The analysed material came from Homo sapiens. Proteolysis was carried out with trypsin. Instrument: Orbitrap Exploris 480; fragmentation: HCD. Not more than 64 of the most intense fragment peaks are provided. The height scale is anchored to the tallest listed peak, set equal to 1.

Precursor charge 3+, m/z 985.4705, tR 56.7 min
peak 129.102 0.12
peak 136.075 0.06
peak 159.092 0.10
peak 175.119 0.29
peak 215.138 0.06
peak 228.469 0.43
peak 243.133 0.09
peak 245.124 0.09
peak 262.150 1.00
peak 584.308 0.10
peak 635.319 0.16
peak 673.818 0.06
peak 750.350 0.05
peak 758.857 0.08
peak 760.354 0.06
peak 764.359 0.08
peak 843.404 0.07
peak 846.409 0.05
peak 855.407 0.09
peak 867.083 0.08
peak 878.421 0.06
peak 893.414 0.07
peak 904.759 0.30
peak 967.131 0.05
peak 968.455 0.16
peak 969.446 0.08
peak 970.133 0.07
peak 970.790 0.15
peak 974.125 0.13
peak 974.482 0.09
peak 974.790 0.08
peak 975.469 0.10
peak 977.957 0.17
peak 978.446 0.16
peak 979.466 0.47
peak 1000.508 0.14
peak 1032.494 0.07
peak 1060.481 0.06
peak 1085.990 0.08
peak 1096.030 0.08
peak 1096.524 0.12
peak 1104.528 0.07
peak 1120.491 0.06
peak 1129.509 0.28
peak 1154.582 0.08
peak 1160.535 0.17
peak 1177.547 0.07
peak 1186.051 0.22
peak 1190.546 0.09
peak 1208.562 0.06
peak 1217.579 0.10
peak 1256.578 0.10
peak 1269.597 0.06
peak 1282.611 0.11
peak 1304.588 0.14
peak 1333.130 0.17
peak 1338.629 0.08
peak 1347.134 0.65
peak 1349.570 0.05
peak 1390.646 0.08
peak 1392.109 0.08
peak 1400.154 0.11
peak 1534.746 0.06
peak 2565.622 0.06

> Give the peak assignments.
y1 +R 175.119, y2 +S 262.150, y5 +LME 635.319, y6 +E 764.359, y7 +E 893.414, y15++ 855.407, y17++ +MN 977.957, y19++ +SE 1085.990, y20++ +S 1129.509, y21++ +L 1186.051, y24+++ +NAR 904.759, b2 +LE 243.133, b5 +NAR 584.308, b9 1000.508, b12++ +MNT 673.818, b14 +ST 1534.746, b20++ 1096.030, b21++ +E 1160.535, b23++ +LM 1282.611, b24++ +E 1347.134, b25++ +S 1390.646, y2-NH3 245.124, y8-NH3 1032.494, y10-NH3 1190.546, y11-NH3 1304.588, y15-H2O++ 846.409, y17-NH3++ 969.446, y20-H2O++ 1120.491, y21-NH3++ 1177.547, b14-H2O++ 758.857, b22-NH3++ 1208.562, b24-NH3++ 1338.629, a2 215.138, prec-H2O+++ 979.466, b20++ isotope 1096.524

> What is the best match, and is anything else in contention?
LENARLSSEMNTSTVNSAREELMESR (high)